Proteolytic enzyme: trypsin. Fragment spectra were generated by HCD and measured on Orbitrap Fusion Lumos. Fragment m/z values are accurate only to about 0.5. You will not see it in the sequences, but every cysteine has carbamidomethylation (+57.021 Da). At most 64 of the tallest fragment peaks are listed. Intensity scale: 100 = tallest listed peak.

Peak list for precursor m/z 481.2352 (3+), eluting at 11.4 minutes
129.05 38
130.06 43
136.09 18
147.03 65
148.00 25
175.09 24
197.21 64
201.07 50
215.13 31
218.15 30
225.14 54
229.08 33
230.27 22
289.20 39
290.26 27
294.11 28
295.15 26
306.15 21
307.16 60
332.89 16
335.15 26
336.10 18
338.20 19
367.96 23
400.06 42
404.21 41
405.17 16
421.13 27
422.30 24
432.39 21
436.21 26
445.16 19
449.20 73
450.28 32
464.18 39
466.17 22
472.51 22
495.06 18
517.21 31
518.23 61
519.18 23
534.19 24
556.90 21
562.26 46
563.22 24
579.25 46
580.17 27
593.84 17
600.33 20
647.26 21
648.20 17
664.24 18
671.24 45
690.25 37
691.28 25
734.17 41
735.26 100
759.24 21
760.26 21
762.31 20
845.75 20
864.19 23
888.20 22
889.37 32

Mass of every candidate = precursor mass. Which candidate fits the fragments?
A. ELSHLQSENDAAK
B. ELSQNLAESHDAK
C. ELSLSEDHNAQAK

(A)

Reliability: 0.99
Annotated peaks:
- y1-H2O, 129.05
- y1, 147.03
- a2, 215.13
- y2, 218.15
- b2-H2O, 225.14
- y3, 289.20
- y7 2+, 367.96
- y4, 404.21
- b4-H2O, 449.20
- y5, 518.23
- y5 M+1, 519.18
- y10 2+, 556.90
- b5-H2O, 562.26
- y11 2+, 600.33
- y6, 647.26
- y7, 734.17